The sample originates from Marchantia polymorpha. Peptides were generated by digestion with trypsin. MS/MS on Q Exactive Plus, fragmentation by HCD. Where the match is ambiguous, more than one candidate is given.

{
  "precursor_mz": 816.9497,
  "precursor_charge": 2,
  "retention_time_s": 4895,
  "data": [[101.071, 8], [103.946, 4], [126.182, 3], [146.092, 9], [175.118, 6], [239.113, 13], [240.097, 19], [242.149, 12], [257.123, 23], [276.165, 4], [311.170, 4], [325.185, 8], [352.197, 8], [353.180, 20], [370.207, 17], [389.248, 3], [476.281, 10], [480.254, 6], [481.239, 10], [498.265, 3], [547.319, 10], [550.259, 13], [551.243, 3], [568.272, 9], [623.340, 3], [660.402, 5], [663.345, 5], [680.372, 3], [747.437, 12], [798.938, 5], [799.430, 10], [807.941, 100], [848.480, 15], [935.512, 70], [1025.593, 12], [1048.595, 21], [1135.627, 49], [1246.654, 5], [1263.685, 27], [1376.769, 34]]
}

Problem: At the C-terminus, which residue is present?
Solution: Arginine (R).

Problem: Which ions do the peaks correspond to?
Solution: y1 at 175.12; y2 at 276.17; y3 at 389.25; y4 at 476.28; y5 at 547.32; y6 at 660.40; y7 at 747.44; y8 at 848.48; y9 at 935.51; y10 at 1048.60; y11 at 1135.63; y12 at 1263.69; y13 at 1376.77; b2 at 257.12; b3 at 370.21; b4 at 498.27; y12-NH3 at 1246.65; y12-H2O++ at 623.34; b2-H2O at 239.11; b2-NH3 at 240.10; b3-H2O at 352.20; b3-NH3 at 353.18; b4-H2O at 480.25; b4-NH3 at 481.24; b5-NH3 at 568.27; b6-H2O at 680.37; a1 at 101.07; parent-H2O++ at 807.94; int. QL at 242.15

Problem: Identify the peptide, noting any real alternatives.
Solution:
1) QQLQSISTSLASLTR (prob. 0.99)

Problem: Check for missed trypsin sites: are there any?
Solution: No missed cleavages.

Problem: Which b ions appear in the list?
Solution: b2, b3 and b4.

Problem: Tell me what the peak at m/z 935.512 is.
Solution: m/z 935.512 = y9; the last 9 residues (STSLASLTR), charge 1+.